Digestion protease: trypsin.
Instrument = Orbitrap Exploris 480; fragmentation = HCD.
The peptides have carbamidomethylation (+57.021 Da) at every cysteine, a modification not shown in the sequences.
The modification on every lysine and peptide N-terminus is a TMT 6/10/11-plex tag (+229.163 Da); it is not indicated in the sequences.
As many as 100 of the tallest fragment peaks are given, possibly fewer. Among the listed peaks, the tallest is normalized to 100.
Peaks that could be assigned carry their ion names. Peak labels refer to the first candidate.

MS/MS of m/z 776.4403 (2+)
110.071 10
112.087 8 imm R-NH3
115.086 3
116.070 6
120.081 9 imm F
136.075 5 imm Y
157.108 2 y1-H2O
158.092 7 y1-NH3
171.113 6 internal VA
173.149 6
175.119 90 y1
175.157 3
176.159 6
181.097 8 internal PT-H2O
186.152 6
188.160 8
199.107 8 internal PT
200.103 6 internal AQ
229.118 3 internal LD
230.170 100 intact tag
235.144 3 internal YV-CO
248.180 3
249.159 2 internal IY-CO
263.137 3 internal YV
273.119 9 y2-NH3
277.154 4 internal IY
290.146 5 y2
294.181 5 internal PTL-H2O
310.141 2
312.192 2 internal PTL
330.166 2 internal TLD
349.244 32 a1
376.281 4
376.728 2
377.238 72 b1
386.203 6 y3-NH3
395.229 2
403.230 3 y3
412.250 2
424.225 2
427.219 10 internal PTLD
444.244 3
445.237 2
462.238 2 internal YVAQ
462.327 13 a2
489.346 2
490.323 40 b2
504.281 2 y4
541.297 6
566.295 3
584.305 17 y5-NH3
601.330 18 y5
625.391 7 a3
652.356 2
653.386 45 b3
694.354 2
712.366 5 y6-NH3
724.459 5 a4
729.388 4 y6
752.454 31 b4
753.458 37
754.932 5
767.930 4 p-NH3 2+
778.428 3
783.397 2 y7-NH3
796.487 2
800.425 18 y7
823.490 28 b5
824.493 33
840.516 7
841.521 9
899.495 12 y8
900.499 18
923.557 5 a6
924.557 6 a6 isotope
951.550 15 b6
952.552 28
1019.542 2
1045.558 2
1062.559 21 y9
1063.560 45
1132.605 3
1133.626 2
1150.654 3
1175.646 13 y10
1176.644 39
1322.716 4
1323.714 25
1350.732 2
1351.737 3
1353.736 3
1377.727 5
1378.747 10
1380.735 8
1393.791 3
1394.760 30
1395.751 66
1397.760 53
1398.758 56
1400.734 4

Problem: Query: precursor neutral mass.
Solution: 1550.866 Da, from (m/z − 1.00728) × 2.

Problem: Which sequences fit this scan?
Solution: FIYVAQPTLDR
Conf.: 99%
Lower-ranked matches: none close

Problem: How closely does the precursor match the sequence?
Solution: Theoretical m/z = 776.4403, thus error = +0.1 ppm.

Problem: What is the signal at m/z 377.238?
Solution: m/z 377.238 is due to b1, that is, the first residue (F), charge 1+.

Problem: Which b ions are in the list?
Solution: b1, b2, b3, b4, b5 and b6.

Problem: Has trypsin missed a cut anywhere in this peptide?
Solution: No missed cleavages.